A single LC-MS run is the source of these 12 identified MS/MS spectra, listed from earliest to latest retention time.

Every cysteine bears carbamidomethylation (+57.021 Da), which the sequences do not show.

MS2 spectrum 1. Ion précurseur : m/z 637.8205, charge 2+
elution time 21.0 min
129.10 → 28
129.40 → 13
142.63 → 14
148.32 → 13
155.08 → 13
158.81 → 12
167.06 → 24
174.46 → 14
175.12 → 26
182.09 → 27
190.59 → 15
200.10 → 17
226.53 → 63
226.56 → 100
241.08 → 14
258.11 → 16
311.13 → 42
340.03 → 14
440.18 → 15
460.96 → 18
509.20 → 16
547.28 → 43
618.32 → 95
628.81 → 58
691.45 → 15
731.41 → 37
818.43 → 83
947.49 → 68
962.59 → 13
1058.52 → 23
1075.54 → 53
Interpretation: QAQESIAAEATR
Estimated probability: 99%
Theoretical neutral mass: 1273.6262 Da
Precursor mass error: +0.2 ppm
Matched intensity: 60%
Neutral mass: 1273.626 Da
Fragment assignments: 175.12 = y1; 182.09 = b2-H2O; 200.10 = b2; 258.11 = QE internal; 311.13 = b3-NH3; 440.18 = b4-NH3; 547.28 = y5; 618.32 = y6; 628.81 = p-H2O++; 731.41 = y7; 818.43 = y8; 947.49 = y9; 1058.52 = y10-NH3; 1075.54 = y10

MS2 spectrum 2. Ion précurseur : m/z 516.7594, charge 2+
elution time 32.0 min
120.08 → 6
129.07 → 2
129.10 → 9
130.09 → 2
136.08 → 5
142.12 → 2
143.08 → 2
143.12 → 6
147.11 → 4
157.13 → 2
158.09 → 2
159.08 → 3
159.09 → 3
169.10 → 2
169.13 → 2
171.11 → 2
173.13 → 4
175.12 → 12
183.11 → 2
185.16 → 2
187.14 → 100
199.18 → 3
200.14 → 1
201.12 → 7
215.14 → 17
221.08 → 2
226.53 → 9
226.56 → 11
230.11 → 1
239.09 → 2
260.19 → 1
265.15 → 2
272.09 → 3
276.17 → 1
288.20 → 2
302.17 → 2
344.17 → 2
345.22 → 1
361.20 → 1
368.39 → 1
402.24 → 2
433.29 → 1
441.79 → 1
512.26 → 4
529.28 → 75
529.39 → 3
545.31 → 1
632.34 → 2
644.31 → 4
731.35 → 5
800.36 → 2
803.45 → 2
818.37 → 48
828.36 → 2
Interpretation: TLSSDPAWR
Estimated probability: 99%
Theoretical neutral mass: 1031.5036 Da
Precursor mass error: +0.6 ppm
Matched intensity: 75%
Neutral mass: 1031.504 Da
Fragment assignments: 158.09 = y1-NH3; 159.09 = imm(W); 169.10 = PA internal; 173.13 = LS-CO internal; 175.12 = y1; 183.11 = LS-H2O internal; 187.14 = a2; 201.12 = LS internal; 215.14 = b2; 265.15 = y4++; 302.17 = b3; 344.17 = y2-NH3; 361.20 = y2; 512.26 = y4-NH3; 529.28 = y4; 644.31 = y5; 731.35 = y6; 800.36 = y7-H2O; 818.37 = y7

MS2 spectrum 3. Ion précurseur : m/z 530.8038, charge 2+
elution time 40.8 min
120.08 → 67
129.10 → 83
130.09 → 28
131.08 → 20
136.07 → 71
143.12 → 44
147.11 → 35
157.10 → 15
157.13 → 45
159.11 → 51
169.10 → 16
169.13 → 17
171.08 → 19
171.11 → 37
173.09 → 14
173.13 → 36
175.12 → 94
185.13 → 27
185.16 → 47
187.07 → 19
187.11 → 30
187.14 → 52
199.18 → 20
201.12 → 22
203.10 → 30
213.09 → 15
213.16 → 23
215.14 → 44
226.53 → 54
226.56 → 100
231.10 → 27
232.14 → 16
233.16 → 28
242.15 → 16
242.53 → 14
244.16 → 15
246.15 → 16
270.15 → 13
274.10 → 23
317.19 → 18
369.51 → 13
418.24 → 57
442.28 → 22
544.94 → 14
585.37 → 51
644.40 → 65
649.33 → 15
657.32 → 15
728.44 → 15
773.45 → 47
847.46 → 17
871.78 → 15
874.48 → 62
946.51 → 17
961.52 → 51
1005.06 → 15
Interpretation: VSTELLTAAR
Estimated probability: 99%
Theoretical neutral mass: 1059.5924 Da
Precursor mass error: +0.6 ppm
Matched intensity: 28%
Neutral mass: 1059.593 Da
Fragment assignments: 159.11 = a2; 169.10 = b2-H2O; 175.12 = y1; 187.11 = b2; 246.15 = y2; 270.15 = b3-H2O; 317.19 = y3; 418.24 = y4; 644.40 = y6; 773.45 = y7; 874.48 = y8; 961.52 = y9

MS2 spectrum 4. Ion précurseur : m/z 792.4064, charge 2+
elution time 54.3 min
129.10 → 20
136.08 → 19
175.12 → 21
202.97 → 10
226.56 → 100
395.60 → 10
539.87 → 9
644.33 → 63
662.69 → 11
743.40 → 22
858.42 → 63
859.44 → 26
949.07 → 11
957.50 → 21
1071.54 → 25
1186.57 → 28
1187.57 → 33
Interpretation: AGVGLDNVDVPAATER
Estimated probability: 90%
Theoretical neutral mass: 1582.7951 Da
Precursor mass error: +2.0 ppm
Matched intensity: 56%
Neutral mass: 1582.798 Da
Fragment assignments: 175.12 = y1; 644.33 = y6; 743.40 = y7; 858.42 = y8; 957.50 = y9; 1071.54 = y10; 1186.57 = y11; 1187.57 = y11 M+1

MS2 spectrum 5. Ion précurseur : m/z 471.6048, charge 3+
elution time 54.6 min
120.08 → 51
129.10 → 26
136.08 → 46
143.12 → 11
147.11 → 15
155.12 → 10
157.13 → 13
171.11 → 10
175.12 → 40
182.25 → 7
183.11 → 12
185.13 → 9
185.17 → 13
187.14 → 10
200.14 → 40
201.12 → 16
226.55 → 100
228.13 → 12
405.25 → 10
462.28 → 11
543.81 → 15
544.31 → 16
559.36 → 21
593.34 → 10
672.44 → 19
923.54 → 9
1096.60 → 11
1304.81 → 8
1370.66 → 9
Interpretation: NLVYGGHIISLAR
Estimated probability: 99%
Theoretical neutral mass: 1411.7936 Da
Precursor mass error: -0.7 ppm
Matched intensity: 52%
Neutral mass: 1411.793 Da
Fragment assignments: 136.08 = imm(Y); 157.13 = LA-CO internal; 175.12 = y1; 183.11 = IS-H2O internal; 185.13 = LA internal; 200.14 = a2; 201.12 = IS internal; 228.13 = b2; 405.25 = y7++; 462.28 = y9++; 543.81 = y10++; 544.31 = y10++ M+1; 559.36 = y5; 593.34 = y11++; 672.44 = y6; 923.54 = y9

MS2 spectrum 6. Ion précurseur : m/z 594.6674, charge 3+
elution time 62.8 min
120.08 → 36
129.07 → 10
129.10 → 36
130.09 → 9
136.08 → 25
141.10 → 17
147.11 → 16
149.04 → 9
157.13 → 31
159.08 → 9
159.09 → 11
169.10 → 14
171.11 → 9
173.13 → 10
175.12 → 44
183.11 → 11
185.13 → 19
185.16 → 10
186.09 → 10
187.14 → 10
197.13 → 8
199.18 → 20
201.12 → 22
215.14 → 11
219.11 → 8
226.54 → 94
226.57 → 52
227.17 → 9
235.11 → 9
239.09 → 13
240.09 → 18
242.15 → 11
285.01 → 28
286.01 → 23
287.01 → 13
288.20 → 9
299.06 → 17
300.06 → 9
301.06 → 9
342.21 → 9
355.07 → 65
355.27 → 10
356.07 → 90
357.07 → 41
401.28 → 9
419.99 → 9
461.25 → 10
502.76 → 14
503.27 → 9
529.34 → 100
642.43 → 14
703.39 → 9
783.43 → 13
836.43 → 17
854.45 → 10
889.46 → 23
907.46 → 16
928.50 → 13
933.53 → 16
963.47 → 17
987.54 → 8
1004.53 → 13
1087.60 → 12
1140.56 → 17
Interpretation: KLLDQGQAGDNIGALIR
Estimated probability: 99%
Theoretical neutral mass: 1780.9795 Da
Precursor mass error: +0.5 ppm
Matched intensity: 18%
Neutral mass: 1780.980 Da
Fragment assignments: 175.12 = y1; 288.20 = y2; 355.27 = b3; 401.28 = y3; 529.34 = y5; 642.43 = y6; 783.43 = b7; 928.50 = y9; 1140.56 = b11

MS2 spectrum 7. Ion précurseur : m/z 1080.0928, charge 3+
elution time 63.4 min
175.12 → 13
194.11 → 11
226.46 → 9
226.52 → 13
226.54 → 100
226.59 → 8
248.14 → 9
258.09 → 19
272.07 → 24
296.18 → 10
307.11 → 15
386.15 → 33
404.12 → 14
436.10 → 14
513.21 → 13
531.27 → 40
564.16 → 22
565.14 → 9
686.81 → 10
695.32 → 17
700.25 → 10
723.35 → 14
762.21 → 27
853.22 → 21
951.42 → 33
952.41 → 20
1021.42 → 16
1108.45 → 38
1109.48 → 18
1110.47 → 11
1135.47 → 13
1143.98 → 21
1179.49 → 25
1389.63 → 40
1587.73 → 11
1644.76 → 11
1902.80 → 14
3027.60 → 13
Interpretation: [Acetyl]-SCCDQCVPCQPCGPTPLASSCNEPCVR
Estimated probability: 90%
Theoretical neutral mass: 3237.2535 Da
Precursor mass error: +1.0 ppm
Matched intensity: 58%
Neutral mass: 3237.257 Da
Fragment assignments: 175.12 = y1; 258.09 = PC internal; 272.07 = b2-H2O; 386.15 = PCQ internal; 436.10 = CCD internal; 513.21 = PCGPT internal; 531.27 = y4; 564.16 = CCDQ internal; 565.14 = b4; 686.81 = y12-NH3++; 695.32 = y12++; 853.22 = b6; 951.42 = y17++; 1021.42 = y8; 1108.45 = y9; 1135.47 = y20-NH3++; 1143.98 = y20++; 1179.49 = y10; 1389.63 = y12; 1587.73 = y14; 1644.76 = y15

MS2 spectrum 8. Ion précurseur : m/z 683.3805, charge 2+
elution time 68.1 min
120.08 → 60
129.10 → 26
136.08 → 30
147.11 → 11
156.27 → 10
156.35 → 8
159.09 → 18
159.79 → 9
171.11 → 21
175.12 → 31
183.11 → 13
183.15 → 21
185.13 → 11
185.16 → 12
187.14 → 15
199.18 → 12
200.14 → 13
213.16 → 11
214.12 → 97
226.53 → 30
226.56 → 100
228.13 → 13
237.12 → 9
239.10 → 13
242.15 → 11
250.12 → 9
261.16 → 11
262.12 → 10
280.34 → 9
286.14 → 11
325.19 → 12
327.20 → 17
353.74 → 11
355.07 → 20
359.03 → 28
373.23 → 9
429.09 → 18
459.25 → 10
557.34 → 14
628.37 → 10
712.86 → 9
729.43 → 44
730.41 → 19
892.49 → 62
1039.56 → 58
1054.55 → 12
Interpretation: VNIFYTAPTAIR
Estimated probability: 99%
Theoretical neutral mass: 1364.7452 Da
Precursor mass error: +0.9 ppm
Matched intensity: 47%
Neutral mass: 1364.746 Da
Fragment assignments: 120.08 = imm(F); 136.08 = imm(Y); 175.12 = y1; 185.13 = AI internal; 200.14 = NI-CO internal; 214.12 = b2; 228.13 = NI internal; 261.16 = IF internal; 327.20 = b3; 557.34 = y5; 628.37 = y6; 729.43 = y7; 892.49 = y8; 1039.56 = y9

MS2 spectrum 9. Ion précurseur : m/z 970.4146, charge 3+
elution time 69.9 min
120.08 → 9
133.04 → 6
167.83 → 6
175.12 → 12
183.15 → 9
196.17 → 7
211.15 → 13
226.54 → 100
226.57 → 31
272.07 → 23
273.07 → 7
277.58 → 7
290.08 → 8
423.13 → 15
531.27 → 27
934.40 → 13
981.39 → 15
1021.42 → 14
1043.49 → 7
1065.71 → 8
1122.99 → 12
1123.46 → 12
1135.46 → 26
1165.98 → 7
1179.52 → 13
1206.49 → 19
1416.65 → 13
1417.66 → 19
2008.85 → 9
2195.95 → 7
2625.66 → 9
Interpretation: [Acetyl]-SCFDLCRPCGPTPLANSCNEPCVR
Estimated probability: 90%
Theoretical neutral mass: 2908.2183 Da
Precursor mass error: +1.3 ppm
Matched intensity: 55%
Neutral mass: 2908.222 Da
Fragment assignments: 120.08 = imm(F); 133.04 = imm(C(cam)); 175.12 = y1; 183.15 = PL-CO internal; 211.15 = PL internal; 272.07 = b2-H2O; 290.08 = b2; 423.13 = CFD internal; 531.27 = y4; 934.40 = y7; 981.39 = b7; 1021.42 = y8; 1122.99 = y19++; 1135.46 = y9; 1179.52 = y20++; 1206.49 = y10; 1416.65 = y12; 1417.66 = y12 M+1

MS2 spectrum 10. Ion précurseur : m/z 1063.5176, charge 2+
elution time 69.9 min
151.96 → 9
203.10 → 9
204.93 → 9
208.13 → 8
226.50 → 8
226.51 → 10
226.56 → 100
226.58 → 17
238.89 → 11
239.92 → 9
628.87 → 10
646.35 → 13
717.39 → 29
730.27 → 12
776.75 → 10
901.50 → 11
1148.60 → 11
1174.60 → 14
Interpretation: TTTGTDFDLDASAIAVNTQGK
Estimated probability: 90%
Theoretical neutral mass: 2125.0175 Da
Precursor mass error: +1.5 ppm
Matched intensity: 25%
Neutral mass: 2125.021 Da
Fragment assignments: 203.10 = b2; 646.35 = y6; 717.39 = y7; 901.50 = y9; 1174.60 = y12

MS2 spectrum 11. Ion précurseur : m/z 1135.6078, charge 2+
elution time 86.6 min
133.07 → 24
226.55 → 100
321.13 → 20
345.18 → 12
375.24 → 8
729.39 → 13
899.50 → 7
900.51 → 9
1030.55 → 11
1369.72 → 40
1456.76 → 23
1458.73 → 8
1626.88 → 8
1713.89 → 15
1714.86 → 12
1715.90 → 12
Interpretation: IVSTGVSGLSPEIMGLGPVEATR
Estimated probability: 90%
Theoretical neutral mass: 2269.1988 Da
Precursor mass error: +1.0 ppm
Matched intensity: 40%
Neutral mass: 2269.201 Da
Fragment assignments: 345.18 = VSTG internal; 729.39 = y7; 899.50 = y9; 1030.55 = y10; 1369.72 = y13; 1456.76 = y14; 1626.88 = y16; 1713.89 = y17

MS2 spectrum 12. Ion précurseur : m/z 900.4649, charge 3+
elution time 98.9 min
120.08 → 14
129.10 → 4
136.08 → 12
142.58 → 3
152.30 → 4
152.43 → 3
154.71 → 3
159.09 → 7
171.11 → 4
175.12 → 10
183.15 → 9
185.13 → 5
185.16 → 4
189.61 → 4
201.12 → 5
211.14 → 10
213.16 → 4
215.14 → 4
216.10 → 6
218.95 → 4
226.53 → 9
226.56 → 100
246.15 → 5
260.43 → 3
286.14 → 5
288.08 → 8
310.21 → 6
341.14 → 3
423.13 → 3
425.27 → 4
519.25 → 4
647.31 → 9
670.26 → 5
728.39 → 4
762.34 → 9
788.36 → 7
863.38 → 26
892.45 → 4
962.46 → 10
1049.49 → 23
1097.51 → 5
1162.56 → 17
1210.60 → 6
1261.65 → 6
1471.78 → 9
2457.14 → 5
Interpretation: DGDVATEVIGGTLPLVLSVTDQSGEAR
Estimated probability: 90%
Theoretical neutral mass: 2698.3661 Da
Precursor mass error: +2.5 ppm
Matched intensity: 41%
Neutral mass: 2698.373 Da
Fragment assignments: 175.12 = y1; 216.10 = GGT internal; 246.15 = y2; 286.14 = DVA internal; 288.08 = b3; 310.21 = PLV internal; 519.25 = y5; 647.31 = y6; 670.26 = b7-H2O; 762.34 = y7; 863.38 = y8; 962.46 = y9; 1049.49 = y10; 1097.51 = b12-H2O; 1162.56 = y11; 1210.60 = b13-H2O; 1261.65 = y12; 1471.78 = y14

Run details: Sample conditions: material: tomb wall material. The digest was prepared with trypsin. The instrument in this experiment was Orbitrap Exploris 480; ions were fragmented by HCD.